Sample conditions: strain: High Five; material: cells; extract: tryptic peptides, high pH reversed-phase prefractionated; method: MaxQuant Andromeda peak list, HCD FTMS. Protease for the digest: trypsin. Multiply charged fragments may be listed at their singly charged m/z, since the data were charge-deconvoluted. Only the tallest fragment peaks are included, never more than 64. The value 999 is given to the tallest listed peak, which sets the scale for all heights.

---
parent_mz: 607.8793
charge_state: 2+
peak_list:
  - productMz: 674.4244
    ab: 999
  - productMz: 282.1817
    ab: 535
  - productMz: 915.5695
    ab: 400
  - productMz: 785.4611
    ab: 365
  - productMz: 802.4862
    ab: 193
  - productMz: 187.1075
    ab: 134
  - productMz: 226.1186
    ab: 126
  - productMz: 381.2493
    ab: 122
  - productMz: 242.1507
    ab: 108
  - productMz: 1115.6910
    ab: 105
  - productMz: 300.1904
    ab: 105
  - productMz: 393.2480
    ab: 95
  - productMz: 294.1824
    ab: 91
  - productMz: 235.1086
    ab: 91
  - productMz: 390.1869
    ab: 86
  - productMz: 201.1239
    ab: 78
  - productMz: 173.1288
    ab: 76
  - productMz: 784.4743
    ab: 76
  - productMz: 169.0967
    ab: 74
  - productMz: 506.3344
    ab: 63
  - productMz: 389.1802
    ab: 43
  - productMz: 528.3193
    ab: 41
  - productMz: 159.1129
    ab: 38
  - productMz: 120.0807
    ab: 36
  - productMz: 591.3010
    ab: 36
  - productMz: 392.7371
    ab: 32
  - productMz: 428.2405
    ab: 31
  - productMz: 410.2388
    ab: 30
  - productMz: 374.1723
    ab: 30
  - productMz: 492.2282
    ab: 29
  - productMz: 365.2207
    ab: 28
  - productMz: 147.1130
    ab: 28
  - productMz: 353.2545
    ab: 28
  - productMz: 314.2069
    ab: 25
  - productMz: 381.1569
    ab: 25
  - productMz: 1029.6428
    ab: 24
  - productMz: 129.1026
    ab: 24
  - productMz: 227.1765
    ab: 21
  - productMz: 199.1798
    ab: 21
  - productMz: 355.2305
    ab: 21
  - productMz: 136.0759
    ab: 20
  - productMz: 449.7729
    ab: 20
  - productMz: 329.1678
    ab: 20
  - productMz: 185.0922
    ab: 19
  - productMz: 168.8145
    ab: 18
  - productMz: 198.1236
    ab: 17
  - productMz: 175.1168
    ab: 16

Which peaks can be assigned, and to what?
y1: 147.11
y2: 294.18
y3: 393.25
y4: 506.33
y6: 674.42
y7: 802.49
y8: 915.57
y10: 1115.69
b2: 187.11
b3: 300.19
y1-H2O: 129.10
y7-NH3: 785.46
y8-NH3^2: 449.77
b2-H2O: 169.10
b3-H2O: 282.18
a2: 159.11
SI-CO internal: 173.13
QP-CO internal: 198.12
IL-CO internal: 199.18
SI internal: 201.12
QP internal: 226.12
IL internal: 227.18
LQ internal: 242.15
SIL internal: 314.21
PAIV internal: 381.25
LQPA internal: 410.24
PAIVF internal: 528.32
F immonium: 120.08

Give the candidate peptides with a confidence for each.
VSILQPAIVFK
Conf.: 0.99